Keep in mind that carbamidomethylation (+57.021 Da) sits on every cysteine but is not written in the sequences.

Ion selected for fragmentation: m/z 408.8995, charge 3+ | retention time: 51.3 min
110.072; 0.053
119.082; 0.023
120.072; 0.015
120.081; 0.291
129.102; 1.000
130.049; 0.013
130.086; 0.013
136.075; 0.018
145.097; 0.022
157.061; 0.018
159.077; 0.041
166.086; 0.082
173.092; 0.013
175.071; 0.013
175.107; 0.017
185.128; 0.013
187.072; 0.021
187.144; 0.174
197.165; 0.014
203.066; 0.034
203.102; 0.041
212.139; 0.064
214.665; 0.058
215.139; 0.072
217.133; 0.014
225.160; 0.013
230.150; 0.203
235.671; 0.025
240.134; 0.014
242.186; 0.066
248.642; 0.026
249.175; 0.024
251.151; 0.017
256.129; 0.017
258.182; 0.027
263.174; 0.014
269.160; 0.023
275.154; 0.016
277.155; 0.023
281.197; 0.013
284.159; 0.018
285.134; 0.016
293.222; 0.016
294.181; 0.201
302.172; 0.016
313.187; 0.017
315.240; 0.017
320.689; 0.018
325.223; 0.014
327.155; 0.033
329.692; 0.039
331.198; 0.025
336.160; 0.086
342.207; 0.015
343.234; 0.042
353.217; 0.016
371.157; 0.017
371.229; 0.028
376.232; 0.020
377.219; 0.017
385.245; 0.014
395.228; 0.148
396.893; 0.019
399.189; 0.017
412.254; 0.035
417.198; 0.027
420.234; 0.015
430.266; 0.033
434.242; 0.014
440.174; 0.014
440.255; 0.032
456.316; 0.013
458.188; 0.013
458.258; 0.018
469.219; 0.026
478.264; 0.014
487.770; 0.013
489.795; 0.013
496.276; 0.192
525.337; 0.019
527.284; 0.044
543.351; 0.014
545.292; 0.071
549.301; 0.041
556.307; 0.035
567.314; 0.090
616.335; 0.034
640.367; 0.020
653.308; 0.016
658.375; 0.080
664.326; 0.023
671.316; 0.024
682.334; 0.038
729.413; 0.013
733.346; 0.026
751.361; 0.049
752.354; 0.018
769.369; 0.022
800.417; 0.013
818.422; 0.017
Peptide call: LKTLSDATTKF [very strong]
Modifications: none
Theoretical neutral mass: 1223.6762 Da
Precursor mass error: +0.4 ppm
Intensity explained: 39%
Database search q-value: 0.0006
Neutral mass: 1223.677 Da
Specificity: one end was not made by the enzyme
What each peak is: immonium F at 120.081; y1 at 166.086; b2-NH3 at 225.160; b2 at 242.186; y4²⁺ at 248.642; b5-H2O²⁺ at 263.174; y5-H2O²⁺ at 275.154; y2-NH3 at 277.155; y5²⁺ at 284.159; y2 at 294.181; internal-TLS at 302.172; internal-TTK-H2O at 313.187; a3 at 315.240; b6-H2O²⁺ at 320.689; b3-H2O at 325.223; b6²⁺ at 329.692; internal-TTK at 331.198; b3 at 343.234; y3-H2O at 377.219; y3 at 395.228; internal-TLSD at 417.198; internal-KTLS at 430.266; b4 at 456.316; y4-H2O at 478.264; y4 at 496.276; b5-H2O at 525.337; b5 at 543.351; y5-H2O at 549.301; y10²⁺ at 556.307; y5 at 567.314; b6-H2O at 640.367; b6 at 658.375; y6-H2O at 664.326; y6 at 682.334; b7 at 729.413; y7-H2O at 751.361; y7 at 769.369

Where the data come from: The sample was taken from Homo sapiens. Conditions of this sample: material: prefrontal cortex, sarkosyl-insoluble filament extract; clinical group: FTLD-TDP type C; extract: sarkosyl-insoluble, chymotrypsin digest; fraction: 4. Digested with chymotrypsin. Fragmentation: HCD; instrument: Q Exactive Plus.